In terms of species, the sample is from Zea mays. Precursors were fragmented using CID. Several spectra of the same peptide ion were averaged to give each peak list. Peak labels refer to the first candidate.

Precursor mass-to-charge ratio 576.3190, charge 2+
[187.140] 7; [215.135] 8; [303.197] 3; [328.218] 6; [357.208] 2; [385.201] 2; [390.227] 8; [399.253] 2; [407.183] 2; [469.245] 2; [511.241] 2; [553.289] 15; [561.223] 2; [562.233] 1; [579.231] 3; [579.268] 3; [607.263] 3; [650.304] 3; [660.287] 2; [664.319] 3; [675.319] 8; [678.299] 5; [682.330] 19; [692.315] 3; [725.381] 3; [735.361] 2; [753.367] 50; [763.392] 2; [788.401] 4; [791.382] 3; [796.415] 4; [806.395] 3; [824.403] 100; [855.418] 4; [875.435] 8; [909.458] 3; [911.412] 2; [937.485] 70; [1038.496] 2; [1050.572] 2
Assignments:
y8: 824.403
y9: 937.485
y7: 753.367
y6: 682.330
y5: 553.289
b2: 215.135
y4: 390.227
a2: 187.140
b3: 328.218
y8-H2O: 806.395
y6-H2O: 664.319
y3: 303.197
y10: 1050.572
b4: 399.253
y9 2+: 469.245
y7-H2O: 735.361
internal YSGV: 407.183
internal IAAE: 385.201
Proposed sequence: TLIAAEYSGVK
Probability correct: 0.99
Alternatives: none found
PTMs: none
Chemical formula: C52H86N12O17
Monoisotopic mass: 1150.6234 Da
Backbone bonds with an ion: 8 of 10